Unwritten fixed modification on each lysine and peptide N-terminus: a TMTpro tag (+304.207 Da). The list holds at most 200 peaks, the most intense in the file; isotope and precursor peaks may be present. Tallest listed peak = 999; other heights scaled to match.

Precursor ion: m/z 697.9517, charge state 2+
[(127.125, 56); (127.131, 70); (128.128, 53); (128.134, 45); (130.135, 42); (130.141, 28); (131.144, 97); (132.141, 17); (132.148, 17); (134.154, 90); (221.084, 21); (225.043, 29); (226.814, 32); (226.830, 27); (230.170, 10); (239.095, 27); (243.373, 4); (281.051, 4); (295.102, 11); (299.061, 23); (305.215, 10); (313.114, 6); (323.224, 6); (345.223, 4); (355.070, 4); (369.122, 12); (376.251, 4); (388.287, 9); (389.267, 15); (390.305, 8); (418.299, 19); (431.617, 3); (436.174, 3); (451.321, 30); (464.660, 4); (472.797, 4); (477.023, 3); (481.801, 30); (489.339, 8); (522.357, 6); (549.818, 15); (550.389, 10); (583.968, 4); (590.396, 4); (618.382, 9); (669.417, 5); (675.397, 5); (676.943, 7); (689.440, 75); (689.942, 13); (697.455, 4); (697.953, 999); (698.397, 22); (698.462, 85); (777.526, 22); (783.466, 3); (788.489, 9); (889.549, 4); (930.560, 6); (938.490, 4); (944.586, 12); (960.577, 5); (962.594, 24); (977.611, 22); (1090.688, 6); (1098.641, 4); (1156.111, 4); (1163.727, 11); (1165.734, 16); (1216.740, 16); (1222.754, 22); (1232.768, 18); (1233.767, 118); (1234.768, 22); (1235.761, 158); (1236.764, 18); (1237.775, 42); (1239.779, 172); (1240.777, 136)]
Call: LAEGIRK (prob. 95%)
PTMs: only the fixed ones
Matched intensity: 59%
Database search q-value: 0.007
Precursor neutral mass: 1393.889 Da
Order not fixed by the main ion series: none
Assignments: reporter ion (127.125), reporter ion (127.131), reporter ion (128.128), reporter ion (128.134), reporter ion (130.135), reporter ion (130.141), reporter ion (131.144), reporter ion (132.141), reporter ion (132.148), reporter ion (134.154), intact tag (305.215), y4++ (389.267), a1 (390.305), b1 (418.299), y1 (451.321), b6++ (472.797), b2 (489.339), y2-NH3 (590.396), b3 (618.382), b4 (675.397), precursor-NH3++ (689.440), precursor-NH3++ isotope (689.942), precursor++ (697.953), y4 (777.526), b5 (788.489), y5-NH3 (889.549), b6 (944.586), y6-NH3 (960.577), y6 (977.611)

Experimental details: Proteins were subjected to digestion with trypsin. Spectra were acquired on Orbitrap Fusion Lumos.